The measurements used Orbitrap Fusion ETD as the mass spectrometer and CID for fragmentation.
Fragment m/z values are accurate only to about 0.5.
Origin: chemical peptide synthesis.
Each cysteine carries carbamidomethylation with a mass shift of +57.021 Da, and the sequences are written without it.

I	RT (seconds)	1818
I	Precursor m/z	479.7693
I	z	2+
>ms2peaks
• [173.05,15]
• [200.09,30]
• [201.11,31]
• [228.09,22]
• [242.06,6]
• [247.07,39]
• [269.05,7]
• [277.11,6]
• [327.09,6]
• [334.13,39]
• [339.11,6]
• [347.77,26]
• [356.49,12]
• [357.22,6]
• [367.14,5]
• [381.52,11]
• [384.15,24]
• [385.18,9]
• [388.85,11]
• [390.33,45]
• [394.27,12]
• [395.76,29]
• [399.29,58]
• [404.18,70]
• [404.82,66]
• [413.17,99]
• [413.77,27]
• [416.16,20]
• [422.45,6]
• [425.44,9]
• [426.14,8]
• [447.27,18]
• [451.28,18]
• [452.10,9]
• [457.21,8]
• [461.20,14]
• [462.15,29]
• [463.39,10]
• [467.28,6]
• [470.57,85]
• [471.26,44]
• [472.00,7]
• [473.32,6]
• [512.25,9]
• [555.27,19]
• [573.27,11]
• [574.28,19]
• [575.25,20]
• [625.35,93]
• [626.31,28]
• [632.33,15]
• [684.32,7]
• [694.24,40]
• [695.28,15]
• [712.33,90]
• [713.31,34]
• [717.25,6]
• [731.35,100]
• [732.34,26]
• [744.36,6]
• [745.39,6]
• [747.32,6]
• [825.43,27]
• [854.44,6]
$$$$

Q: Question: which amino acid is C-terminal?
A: Aspartate, written D.

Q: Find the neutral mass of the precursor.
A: The calculation (m/z − 1.00728) × 2 returns 957.524 Da.

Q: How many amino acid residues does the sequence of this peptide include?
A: The peptide has 8 residues.

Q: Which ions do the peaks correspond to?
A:
mz,ion
247.07,y2 +LD
334.13,y3 +S
447.27,y4 +L
575.25,y5 +Q
731.35,y6 +R
228.09,b2 +NI
384.15,b3 +R
512.25,b4 +Q
625.35,b5 +L
712.33,b6 +S
825.43,b7 +L
413.17,b7 2+
367.14,b3-NH3
200.09,a2
684.32,a6
470.57,precursor-H2O 2+
385.18,b3 13C
626.31,b5 13C
713.31,b6 13C
732.34,y6 13C

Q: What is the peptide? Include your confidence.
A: {"NIRQLSLD": "almost certain"}

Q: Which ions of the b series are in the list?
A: b2, b3, b4, b5, b6 and b7.

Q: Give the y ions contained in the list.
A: y2, y3, y4, y5 and y6.

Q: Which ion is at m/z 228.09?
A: The signal at m/z 228.09 is annotated b2: the first 2 residues (NI), charge 1+.